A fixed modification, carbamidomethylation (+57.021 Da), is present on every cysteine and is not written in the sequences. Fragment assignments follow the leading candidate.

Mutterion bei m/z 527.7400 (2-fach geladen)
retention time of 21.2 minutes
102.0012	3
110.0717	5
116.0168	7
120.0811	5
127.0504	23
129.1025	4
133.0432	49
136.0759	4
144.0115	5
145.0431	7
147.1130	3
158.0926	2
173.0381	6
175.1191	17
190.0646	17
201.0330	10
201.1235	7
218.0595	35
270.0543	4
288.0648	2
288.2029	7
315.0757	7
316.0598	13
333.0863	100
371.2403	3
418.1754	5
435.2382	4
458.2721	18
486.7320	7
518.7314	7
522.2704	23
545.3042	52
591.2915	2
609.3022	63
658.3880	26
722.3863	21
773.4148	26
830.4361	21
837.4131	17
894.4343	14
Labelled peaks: {"y1": 175.12, "y2": 288.20, "y3": 435.24, "y4": 522.27, "y5": 609.30, "y6": 722.39, "y7": 837.41, "y8": 894.43, "b2": 218.06, "b3": 333.09, "y1-NH3": 158.09, "y3-CH4SO": 371.24, "y4-CH4SO": 458.27, "y5-CH4SO": 545.30, "y5-H2O": 591.29, "y6-CH4SO": 658.39, "y7-CH4SO": 773.41, "y8-CH4SO": 830.44, "b3-H2O": 315.08, "a1": 133.04, "a2": 190.06, "precursor-H2O 2+": 518.73, "internal-LS": 201.12}
Match: CGDLSSM(ox)LR (high)
Monoisotopic mass: 1053.4583 Da
Mass error: +6.8 ppm
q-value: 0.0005
Observed mass: 1053.465 Da
Order not shown by the fragments: none

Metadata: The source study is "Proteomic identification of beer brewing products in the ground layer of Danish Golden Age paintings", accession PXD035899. Sample conditions: material: painting ground layer (canvas). Proteins were proteolysed with trypsin. The mass spectrometer used was Q Exactive HF, with HCD as the fragmentation method.